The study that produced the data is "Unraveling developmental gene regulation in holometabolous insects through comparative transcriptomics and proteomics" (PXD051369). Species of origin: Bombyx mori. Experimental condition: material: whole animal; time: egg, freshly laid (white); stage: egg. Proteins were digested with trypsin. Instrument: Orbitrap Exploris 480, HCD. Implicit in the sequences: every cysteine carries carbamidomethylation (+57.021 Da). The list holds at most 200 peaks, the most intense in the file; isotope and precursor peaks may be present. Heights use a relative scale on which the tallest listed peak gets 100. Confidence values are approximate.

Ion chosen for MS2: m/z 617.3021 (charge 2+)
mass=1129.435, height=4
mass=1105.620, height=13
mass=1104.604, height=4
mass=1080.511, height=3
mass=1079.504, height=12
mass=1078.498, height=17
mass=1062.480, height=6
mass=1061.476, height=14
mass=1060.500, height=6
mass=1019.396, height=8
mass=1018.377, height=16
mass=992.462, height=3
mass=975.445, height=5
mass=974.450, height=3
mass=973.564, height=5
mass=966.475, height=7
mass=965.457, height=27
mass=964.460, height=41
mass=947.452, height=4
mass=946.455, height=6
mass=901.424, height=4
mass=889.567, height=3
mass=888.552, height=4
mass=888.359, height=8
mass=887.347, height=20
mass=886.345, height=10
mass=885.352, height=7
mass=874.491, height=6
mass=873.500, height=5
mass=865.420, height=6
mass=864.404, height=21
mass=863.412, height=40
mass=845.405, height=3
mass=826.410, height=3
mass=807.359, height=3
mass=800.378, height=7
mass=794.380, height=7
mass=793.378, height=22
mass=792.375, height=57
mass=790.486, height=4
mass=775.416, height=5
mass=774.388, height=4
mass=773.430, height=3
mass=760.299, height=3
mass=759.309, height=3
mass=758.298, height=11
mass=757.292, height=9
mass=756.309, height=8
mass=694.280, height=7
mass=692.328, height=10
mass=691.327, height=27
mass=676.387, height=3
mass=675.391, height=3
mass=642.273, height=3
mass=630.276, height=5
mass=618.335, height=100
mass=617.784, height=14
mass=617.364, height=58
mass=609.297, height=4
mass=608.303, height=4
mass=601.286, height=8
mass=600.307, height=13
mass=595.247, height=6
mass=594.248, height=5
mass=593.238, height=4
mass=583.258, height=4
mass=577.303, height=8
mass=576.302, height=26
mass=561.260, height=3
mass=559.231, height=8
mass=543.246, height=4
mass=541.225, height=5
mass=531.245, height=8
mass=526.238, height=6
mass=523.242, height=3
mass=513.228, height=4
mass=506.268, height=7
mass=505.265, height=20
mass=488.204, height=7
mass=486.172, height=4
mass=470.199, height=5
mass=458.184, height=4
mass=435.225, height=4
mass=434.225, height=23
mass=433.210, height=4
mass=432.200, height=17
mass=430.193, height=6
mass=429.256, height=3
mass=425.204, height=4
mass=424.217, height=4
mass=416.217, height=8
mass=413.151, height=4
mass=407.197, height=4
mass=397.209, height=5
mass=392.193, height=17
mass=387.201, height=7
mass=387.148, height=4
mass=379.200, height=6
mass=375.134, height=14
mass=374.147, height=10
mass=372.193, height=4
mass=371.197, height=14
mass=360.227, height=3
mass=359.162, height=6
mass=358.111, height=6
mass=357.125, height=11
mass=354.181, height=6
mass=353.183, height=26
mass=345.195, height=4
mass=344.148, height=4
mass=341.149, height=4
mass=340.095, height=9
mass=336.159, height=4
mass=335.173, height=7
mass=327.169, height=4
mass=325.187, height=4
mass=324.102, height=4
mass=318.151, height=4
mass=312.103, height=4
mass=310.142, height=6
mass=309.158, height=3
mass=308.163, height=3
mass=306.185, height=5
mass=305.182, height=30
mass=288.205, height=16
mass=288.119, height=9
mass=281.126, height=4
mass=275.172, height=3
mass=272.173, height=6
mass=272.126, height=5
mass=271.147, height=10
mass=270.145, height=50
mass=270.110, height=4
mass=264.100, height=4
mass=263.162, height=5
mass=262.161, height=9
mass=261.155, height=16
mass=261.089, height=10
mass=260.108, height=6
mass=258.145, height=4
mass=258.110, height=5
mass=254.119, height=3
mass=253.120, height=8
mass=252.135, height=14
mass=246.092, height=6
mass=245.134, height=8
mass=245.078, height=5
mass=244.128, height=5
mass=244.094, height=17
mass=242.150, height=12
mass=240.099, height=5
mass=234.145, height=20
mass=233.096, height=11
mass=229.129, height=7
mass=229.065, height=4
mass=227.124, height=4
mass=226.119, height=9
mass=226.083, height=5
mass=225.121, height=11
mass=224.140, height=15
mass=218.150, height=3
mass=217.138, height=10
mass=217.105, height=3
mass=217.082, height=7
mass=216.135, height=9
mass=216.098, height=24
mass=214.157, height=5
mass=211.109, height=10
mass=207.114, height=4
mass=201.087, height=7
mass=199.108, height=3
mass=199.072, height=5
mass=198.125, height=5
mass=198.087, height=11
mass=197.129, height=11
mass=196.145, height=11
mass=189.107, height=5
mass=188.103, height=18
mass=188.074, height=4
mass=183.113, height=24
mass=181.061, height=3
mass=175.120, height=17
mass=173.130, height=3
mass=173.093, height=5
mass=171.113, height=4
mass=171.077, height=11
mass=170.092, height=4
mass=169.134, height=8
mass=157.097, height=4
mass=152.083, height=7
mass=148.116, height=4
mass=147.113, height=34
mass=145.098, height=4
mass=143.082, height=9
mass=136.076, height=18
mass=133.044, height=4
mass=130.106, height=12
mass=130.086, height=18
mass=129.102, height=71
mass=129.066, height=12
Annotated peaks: y1 +K = 147.113 | y2 +S = 234.145 | y3 +A = 305.182 | y4 +E = 434.225 | y5 +A = 505.265 | y6 +A = 576.302 | y7 +D = 691.327 | y8 +T = 792.375 | y9 +A = 863.412 | y10 +T = 964.460 | y11 +N = 1078.498 | b2 +(ac)-IN = 270.145 | b3 +T = 371.197 | b8 = 800.378 | y1-18 = 129.102 | y1-17 = 130.086 | y2-18 = 216.135 | y4-18 = 416.217 | y9-18 = 845.405 | y10-18 = 946.455 | y11-18 = 1060.500 | y11-17 = 1061.476 | y11-17^2 = 531.245 | b2-18 = 252.135 | b2-17 = 253.120 | b3-18 = 353.183 | b4-18 = 424.217 | b4-17 = 425.204 | a2 = 242.150 | prec-18^2 = 608.303 | int. AA = 143.082 | int. TA-28 = 145.098 | int. TA = 173.093 | int. NT-28 = 188.103 | int. NT-18 = 198.087 | int. TD-18 = 199.072 | int. AE = 201.087 | int. NT = 216.098 | int. TD = 217.082 | int. DAA = 258.110 | int. ATD-18 = 270.110 | int. AAE = 272.126 | int. ATD = 288.119 | y1-18 M+1 = 130.106 | y1 M+1 = 148.116 | int. NT-28 M+1 = 189.107 | b2 M+1 = 271.147 | y3 M+1 = 306.185 | y4 M+1 = 435.225 | y5 M+1 = 506.268 | y6 M+1 = 577.303 | y7 M+1 = 692.328 | y8 M+1 = 793.378 | y8 M+2 = 794.380 | y10-18 M+1 = 947.452 | y10 M+1 = 965.457 | y11-17 M+1 = 1062.480 | y11 M+1 = 1079.504 | y11 M+2 = 1080.511
Assignment: (ac)-INTATDAAEASK
Estimated probability: 80%
Next best: other - 20%